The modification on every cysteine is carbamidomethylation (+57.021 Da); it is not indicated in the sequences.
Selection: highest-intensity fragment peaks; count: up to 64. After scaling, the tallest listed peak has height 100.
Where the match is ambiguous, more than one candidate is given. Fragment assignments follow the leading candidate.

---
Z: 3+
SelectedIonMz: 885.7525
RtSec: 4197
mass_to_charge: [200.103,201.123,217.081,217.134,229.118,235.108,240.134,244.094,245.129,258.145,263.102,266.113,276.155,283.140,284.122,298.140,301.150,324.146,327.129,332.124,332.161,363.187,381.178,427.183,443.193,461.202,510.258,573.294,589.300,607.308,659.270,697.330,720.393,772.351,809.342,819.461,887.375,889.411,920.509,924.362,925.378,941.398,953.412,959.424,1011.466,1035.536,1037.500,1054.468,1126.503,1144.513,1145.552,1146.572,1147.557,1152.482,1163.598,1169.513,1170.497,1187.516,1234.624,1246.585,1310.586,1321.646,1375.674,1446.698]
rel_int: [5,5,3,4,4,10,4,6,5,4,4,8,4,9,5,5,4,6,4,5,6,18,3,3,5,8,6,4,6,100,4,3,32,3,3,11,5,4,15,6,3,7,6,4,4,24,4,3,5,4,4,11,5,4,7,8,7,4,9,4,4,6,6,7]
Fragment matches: [(200.10, "int(AQ)"), (201.12, "int(TV)"), (217.08, "int(DT)"), (217.13, "int(PF-28)"), (229.12, "int(DI)"), (235.11, "int(FS)"), (244.09, "int(QD)"), (245.13, "int(PF)"), (258.15, "y2-18"), (263.10, "int(DF)"), (276.16, "y2"), (283.14, "b2-18"), (284.12, "b2-17"), (301.15, "b2"), (332.16, "int(PFS)"), (363.19, "y3"), (461.20, "int(PFSE)"), (510.26, "y4"), (573.29, "y10-18^2+"), (589.30, "y5-18"), (607.31, "y5"), (697.33, "b6-18"), (720.39, "y6"), (819.46, "y7"), (920.51, "y8"), (941.40, "b8-18"), (1035.54, "y9"), (1146.57, "y10-17"), (1163.60, "y10"), (1169.51, "b10-18"), (1170.50, "b10-17"), (1187.52, "b10"), (1234.62, "y11")]
Rank 1: EK(+43.01)GDNKEDIDFSAQDTVLPFSEK (75%); alternatively EKGDNK(+43.01)EDIDFSAQDTVLPFSEK (10%)
Too few site-determining ions to place the modification firmly.
Source protein: Alpha-2-macroglobulin (DPMN_107739, A0A9D4K7I7)
Protein positions: 1720-1742
Protein's organism: Dreissena polymorpha
Measured neutral mass: 2654.236 Da

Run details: The sample derives from Dreissena polymorpha. Peptides were generated by digestion with trypsin. Mass spectrometer used: Q Exactive HF.